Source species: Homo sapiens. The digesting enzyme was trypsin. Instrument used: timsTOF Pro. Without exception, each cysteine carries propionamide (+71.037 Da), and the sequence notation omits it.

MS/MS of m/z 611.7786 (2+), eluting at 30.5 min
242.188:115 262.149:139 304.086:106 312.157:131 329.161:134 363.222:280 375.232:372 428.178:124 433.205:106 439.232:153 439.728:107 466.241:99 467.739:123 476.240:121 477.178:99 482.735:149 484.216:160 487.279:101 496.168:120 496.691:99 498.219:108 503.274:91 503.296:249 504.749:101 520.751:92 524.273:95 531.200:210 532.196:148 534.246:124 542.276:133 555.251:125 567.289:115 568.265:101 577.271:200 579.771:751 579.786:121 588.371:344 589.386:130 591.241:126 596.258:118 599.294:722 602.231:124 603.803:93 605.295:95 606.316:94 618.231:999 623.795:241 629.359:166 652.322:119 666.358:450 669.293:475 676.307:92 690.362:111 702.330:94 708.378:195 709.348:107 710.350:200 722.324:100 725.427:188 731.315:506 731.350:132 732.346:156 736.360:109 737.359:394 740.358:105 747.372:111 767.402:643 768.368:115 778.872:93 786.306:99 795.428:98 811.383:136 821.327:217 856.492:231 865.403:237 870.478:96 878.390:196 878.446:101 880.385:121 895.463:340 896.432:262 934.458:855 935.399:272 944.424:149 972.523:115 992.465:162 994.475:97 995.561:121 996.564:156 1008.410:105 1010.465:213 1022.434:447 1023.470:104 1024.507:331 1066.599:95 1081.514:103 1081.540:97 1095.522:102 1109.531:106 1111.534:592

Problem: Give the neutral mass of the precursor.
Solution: 1221.543 Da, the result of (m/z minus 1.00728) times 2.

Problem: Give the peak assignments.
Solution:
531.20,y5
618.23,y6 +S
731.32,y7 +I
878.39,y8 +F
935.40,y9 +G
1022.43,y10 +S
1010.47,b10
992.47,b10-H2O

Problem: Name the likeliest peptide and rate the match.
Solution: VTSGFISGCSGH (0.99)